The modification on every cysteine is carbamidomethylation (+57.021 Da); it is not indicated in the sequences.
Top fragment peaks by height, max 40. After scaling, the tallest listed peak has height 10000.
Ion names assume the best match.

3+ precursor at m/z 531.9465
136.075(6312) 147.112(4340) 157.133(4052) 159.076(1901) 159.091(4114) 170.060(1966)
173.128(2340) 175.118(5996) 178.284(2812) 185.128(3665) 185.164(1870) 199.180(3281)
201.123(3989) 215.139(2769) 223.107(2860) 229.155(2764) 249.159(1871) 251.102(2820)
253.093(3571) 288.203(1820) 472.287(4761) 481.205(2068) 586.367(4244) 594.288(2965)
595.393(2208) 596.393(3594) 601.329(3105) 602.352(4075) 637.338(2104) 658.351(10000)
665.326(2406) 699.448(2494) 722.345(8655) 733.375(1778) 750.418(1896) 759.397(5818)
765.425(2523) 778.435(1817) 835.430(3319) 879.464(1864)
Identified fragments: 175.118 -> y1 +R; 288.203 -> y2 +L; 472.287 -> y4 +SP; 601.329 -> y5 +E; 658.351 -> y6 +G; 759.397 -> y7 +T; 253.093 -> b2 +DH; 481.205 -> b4 +IN[Deamidated]; 594.288 -> b5 +L; 665.326 -> b6 +A; 722.345 -> b7 +G; 835.430 -> b8 +L
Peptide: DHIN[Deamidated]LAGLTGESPLR [0.95]
Modifications: deamidation on N4
Intensity explained: 40%
Bonds covered: 11 of 14

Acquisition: The protein sample was treated with trypsin for digestion. The mass spectrometer used for acquisition was Orbitrap Fusion Lumos.